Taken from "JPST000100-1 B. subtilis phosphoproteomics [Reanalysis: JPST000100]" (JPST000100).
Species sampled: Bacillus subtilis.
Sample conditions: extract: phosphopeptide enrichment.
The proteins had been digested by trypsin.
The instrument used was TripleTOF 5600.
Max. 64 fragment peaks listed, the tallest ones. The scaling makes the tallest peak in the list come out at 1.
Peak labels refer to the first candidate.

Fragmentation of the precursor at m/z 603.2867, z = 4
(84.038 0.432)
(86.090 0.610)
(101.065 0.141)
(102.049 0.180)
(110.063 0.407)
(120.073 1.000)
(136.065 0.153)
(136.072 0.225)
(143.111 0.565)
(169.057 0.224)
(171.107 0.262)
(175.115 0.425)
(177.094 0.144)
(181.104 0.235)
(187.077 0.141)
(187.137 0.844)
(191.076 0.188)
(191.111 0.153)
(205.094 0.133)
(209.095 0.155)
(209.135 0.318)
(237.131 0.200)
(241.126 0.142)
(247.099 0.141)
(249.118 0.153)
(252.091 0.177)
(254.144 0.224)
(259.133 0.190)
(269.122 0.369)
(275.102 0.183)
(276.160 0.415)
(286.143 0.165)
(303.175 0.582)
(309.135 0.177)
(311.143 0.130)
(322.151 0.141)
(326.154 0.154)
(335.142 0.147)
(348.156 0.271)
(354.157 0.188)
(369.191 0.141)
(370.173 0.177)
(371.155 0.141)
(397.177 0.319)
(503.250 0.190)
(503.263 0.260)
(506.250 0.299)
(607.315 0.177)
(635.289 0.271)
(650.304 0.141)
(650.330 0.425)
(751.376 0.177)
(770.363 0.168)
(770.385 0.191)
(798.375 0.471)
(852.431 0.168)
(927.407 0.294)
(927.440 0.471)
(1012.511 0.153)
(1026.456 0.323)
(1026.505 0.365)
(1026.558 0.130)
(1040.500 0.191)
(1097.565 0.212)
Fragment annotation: 303.175 [y(2)] | 503.263 [y(4)] | 650.330 [y(5)] | 751.376 [y(6)] | 852.431 [y(7)] | 506.250 [b(3)] | 635.289 [b(4)] | 1040.500 [b(7)] | 798.375 [y(14)-NH3^2+] | 322.151 [a(2)]
Putative peptide: YWREYLEGFEGQTTFAEQR
ID confidence: 0.90
Chemical formula: C110H152N28O34
Theoretical neutral mass: 2409.1026 Da
Share of listed intensity explained: 18%
Backbone bonds with an ion: 8 of 18
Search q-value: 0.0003
Residues the ladder does not order: Y1-R3, Y5-E7, G8-Q12, A16-E17, Q18-R19